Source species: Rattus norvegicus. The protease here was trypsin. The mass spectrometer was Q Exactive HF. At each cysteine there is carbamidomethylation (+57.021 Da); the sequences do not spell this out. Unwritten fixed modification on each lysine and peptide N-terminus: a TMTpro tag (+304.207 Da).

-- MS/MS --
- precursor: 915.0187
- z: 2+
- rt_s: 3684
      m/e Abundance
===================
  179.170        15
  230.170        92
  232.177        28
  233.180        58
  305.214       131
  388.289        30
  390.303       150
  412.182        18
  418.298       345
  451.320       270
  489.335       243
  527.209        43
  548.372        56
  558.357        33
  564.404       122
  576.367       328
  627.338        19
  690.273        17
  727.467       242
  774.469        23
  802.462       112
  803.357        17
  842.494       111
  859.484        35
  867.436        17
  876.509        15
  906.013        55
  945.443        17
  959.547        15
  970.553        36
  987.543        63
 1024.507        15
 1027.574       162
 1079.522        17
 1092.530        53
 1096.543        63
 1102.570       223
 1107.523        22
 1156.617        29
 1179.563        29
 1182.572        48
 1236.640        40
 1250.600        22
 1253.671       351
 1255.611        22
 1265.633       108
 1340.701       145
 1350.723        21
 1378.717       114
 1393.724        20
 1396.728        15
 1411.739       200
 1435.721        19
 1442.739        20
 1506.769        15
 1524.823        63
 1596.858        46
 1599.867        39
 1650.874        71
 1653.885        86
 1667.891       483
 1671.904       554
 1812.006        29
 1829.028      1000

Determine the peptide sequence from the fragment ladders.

Precursor record: m/z 915.0187 | charge 2+ | neutral mass 1828.023 Da.

Reading from the C-terminal end, the y series starts at water plus a proton (19.018):
y1 451.320: +432.302 = K(+304.21)
y2 564.404: +113.084 = L/I
y3 727.467: +163.063 = Y
y4 842.494: +115.027 = D
y5 970.553: +128.059 = Q
y6 1027.574: +57.021 = G
y7 1156.617: +129.043 = E
y8 1253.671: +97.054 = P
y9 1340.701: +87.030 = S
y10 1411.739: +71.038 = A
From the final y ion to the whole peptide (MH+): 417.29 = L/I with the terminal +304.21

b ions, from the N-terminus, starting at a proton (1.007):
b1 418.298: +417.291 = L/I with the terminal +304.21
b2 489.335: +71.037 = A
b3 576.367: +87.032 = S
b5 802.462: +226.095 = maybe E + P; order not shown
b6 859.484: +57.022 = G
b7 987.543: +128.059 = Q
b8 1102.570: +115.027 = D
b9 1265.633: +163.063 = Y
b10 1378.717: +113.084 = L/I
Last b ion to whole peptide (MH+, less water): 432.30 = K(+304.21)

Record: peptide IASPEGQDYLK, matched; mass 1828.023 Da, calculated. Telling L from I takes more than these masses.

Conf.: confident, 99%
Explained peaks:
* 305.214 = intact tag
* 390.303 = a1
* 412.182 = PEGQ internal
* 418.298 = b1
* 451.320 = y1
* 489.335 = b2
* 527.209 = PEGQD internal
* 548.372 = a3
* 558.357 = b3-H2O
* 564.404 = y2
* 576.367 = b3
* 627.338 = y8++
* 690.273 = PEGQDY internal
* 727.467 = y3
* 774.469 = a5
* 802.462 = b5
* 842.494 = y4
* 859.484 = b6
* 906.013 = parent-H2O++
* 959.547 = a7
* 970.553 = y5
* 987.543 = b7
* 1027.574 = y6
* 1102.570 = b8
* 1156.617 = y7
* 1236.640 = y8-NH3
* 1253.671 = y8
* 1265.633 = b9
* 1340.701 = y9
* 1350.723 = a10
* 1378.717 = b10
* 1393.724 = y10-H2O
* 1411.739 = y10
* 1829.028 = parent